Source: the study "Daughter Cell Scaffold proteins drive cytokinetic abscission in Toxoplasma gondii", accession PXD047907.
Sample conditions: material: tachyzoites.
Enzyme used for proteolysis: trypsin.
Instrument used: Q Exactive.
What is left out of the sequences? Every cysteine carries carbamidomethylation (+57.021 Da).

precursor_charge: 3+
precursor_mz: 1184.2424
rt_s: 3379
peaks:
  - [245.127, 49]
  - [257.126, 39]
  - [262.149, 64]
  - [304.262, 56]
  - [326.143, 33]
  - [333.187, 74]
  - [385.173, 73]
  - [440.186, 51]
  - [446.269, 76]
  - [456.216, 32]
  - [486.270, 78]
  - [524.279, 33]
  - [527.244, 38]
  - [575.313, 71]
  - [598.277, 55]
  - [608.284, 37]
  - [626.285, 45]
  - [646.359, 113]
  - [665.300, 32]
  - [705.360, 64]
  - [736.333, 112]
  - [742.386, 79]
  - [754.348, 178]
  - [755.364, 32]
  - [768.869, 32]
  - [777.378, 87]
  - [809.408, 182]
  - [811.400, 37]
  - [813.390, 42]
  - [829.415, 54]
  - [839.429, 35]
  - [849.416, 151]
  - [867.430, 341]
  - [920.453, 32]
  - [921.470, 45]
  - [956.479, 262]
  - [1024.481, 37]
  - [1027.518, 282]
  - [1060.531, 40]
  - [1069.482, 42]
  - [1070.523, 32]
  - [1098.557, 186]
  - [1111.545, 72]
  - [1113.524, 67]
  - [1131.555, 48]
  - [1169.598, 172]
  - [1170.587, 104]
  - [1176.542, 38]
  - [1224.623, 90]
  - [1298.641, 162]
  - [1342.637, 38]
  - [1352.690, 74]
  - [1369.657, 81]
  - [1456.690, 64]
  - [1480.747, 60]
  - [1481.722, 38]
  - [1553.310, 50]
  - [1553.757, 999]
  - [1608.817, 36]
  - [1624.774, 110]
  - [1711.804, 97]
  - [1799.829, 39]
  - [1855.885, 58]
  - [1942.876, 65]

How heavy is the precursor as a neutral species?
(m/z − 1.00728) × 3 = 3549.705 Da.

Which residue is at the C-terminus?
It is arginine (R).

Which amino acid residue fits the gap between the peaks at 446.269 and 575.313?
That is a gap of 129.044, so it matches glutamate (E) (residue mass 129.043).

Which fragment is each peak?
- 262.149: y(2)+
- 333.187: y(3)+
- 446.269: y(4)+
- 575.313: y(5)+
- 646.359: y(6)+
- 809.408: y(7)+
- 956.479: y(8)+
- 1027.518: y(9)+
- 1098.557: y(10)+
- 1169.598: y(11)+
- 1298.641: y(12)+
- 1369.657: y(13)+
- 1456.690: y(14)+
- 1553.757: y(15)+
- 777.378: y(15)++
- 1624.774: y(16)+
- 1711.804: y(17)+
- 1855.885: y(19)+
- 1942.876: y(20)+
- 1342.637: y(27)++
- 626.285: b(9)+
- 754.348: b(11)+
- 867.430: b(12)+
- 1111.545: b(14)+
- 1224.623: b(15)+
- 1352.690: b(16)+
- 1480.747: b(18)+
- 1608.817: b(19)+
- 245.127: y(2)-NH3+
- 768.869: y(15)-NH3++
- 326.143: b(5)-H2O+
- 440.186: b(7)-H2O+
- 608.284: b(9)-H2O+
- 665.300: b(10)-H2O+
- 736.333: b(11)-H2O+
- 849.416: b(12)-H2O+
- 839.429: a(12)+
- 257.126: internal QGA
- 486.270: internal PFLQ
- 527.244: internal PSAEAA

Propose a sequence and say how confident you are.
SGGAAGGPAGALPFLQGAQSGSSAPSAEAAAFYAELASR, 99%

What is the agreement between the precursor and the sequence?
We calculate m/z 1184.2448, so the error is -2.0 ppm.

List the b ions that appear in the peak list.
b9, b11, b12, b14, b15, b16, b18 and b19.

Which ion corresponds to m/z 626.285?
For m/z 626.285, the assignment is b(9)+: the first 9 residues (SGGAAGGPA), charge 1+.

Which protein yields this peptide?
Eukaryotic translation initiation factor 2A (TGGT1_204160, S7W354), residues 1144 to 1182.